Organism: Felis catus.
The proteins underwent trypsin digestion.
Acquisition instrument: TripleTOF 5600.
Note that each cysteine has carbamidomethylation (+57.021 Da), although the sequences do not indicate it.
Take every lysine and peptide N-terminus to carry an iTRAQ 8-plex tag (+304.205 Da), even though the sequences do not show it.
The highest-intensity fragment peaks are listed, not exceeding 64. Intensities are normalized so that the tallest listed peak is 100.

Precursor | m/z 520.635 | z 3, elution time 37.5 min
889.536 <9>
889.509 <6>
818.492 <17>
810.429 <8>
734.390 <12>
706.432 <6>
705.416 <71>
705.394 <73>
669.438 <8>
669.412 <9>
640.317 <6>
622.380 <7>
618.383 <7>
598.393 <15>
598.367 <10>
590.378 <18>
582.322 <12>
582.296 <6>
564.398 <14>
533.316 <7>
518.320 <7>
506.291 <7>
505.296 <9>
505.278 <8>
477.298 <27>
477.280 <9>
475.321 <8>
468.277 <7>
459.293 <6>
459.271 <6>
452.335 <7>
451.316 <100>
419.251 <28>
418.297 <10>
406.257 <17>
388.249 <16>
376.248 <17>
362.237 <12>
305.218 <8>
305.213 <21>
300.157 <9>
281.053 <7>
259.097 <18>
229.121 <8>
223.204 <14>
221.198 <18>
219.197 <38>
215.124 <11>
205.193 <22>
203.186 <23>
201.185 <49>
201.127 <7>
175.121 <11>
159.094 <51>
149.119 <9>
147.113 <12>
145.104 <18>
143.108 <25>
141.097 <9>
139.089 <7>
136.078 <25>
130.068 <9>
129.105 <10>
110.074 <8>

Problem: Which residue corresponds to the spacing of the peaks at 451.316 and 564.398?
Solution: Difference 113.082, in line with leucine or isoleucine (L/I) (residue mass 113.084).

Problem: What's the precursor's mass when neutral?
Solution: It comes to 1558.883 Da, via (m/z − 1.00728) × 3.

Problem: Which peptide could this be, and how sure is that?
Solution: NYIDWIK
How sure: strong

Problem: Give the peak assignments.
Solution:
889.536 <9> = unassigned
889.509 <6> = unassigned
818.492 <17> = unassigned
810.429 <8> = b4
734.390 <12> = unassigned
706.432 <6> = unassigned
705.416 <71> = unassigned
705.394 <73> = unassigned
669.438 <8> = unassigned
669.412 <9> = unassigned
640.317 <6> = unassigned
622.380 <7> = unassigned
618.383 <7> = unassigned
598.393 <15> = unassigned
598.367 <10> = unassigned
590.378 <18> = unassigned
582.322 <12> = b2
582.296 <6> = unassigned
564.398 <14> = y2
533.316 <7> = unassigned
518.320 <7> = unassigned
506.291 <7> = unassigned
505.296 <9> = unassigned
505.278 <8> = unassigned
477.298 <27> = unassigned
477.280 <9> = unassigned
475.321 <8> = unassigned
468.277 <7> = unassigned
459.293 <6> = unassigned
459.271 <6> = unassigned
452.335 <7> = unassigned
451.316 <100> = y1
419.251 <28> = b1
418.297 <10> = unassigned
406.257 <17> = unassigned
388.249 <16> = unassigned
376.248 <17> = unassigned
362.237 <12> = unassigned
305.218 <8> = unassigned
305.213 <21> = whole tag
300.157 <9> = unassigned
281.053 <7> = unassigned
259.097 <18> = unassigned
229.121 <8> = unassigned
223.204 <14> = unassigned
221.198 <18> = unassigned
219.197 <38> = unassigned
215.124 <11> = unassigned
205.193 <22> = unassigned
203.186 <23> = unassigned
201.185 <49> = unassigned
201.127 <7> = unassigned
175.121 <11> = unassigned
159.094 <51> = immonium W
149.119 <9> = unassigned
147.113 <12> = unassigned
145.104 <18> = unassigned
143.108 <25> = unassigned
141.097 <9> = unassigned
139.089 <7> = unassigned
136.078 <25> = immonium Y
130.068 <9> = unassigned
129.105 <10> = unassigned
110.074 <8> = unassigned

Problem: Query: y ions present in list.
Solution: y1 and y2.

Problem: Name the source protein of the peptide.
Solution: Complement C1s (C1S, A0ABI7YR20), residues 677 to 683.

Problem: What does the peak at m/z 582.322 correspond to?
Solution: m/z 582.322 represents b2, namely the first 2 residues (NY), charge 1+.

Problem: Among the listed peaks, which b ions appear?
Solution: b1, b2 and b4.